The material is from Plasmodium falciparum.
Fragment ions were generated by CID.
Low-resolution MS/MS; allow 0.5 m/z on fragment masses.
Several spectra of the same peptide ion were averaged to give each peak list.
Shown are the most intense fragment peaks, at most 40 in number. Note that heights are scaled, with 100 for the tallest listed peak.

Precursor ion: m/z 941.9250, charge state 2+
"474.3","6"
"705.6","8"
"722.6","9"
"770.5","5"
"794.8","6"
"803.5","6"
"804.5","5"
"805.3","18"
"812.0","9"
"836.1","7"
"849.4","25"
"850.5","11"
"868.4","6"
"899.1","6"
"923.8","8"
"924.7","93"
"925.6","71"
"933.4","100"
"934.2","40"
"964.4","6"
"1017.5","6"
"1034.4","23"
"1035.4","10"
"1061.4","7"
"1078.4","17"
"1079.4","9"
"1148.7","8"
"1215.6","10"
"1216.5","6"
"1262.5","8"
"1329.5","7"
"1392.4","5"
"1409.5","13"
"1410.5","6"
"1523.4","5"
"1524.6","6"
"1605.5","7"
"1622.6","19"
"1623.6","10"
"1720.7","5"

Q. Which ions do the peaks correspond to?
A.
474.3,y4+
849.4,y7+
964.4,y8+
1078.4,y9+
1215.6,y10+
1329.5,y11+
722.6,y12++
836.1,y14++
805.3,b7+
1034.4,b9+
1262.5,b11+
1409.5,b12+
1622.6,b14+
812.0,b14++
1061.4,y9-NH3+
1392.4,b12-NH3+
1605.5,b14-NH3+
850.5,y7+ M+1
1035.4,b9+ M+1
1079.4,y9+ M+1
1216.5,y10+ M+1
1410.5,b12+ M+1
1623.6,b14+ M+1

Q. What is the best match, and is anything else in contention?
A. Q(pyro)TNINNHNDNNFNVNK 0.99

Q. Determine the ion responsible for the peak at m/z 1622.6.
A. Peak at m/z 1622.6, assigned b14+: the first 14 residues (QTNINNHNDNNFNV), charge 1+.

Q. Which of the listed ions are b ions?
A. b7, b9, b11, b12 and b14.

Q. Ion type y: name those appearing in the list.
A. y4, y7, y8, y9, y10, y11, y12 and y14.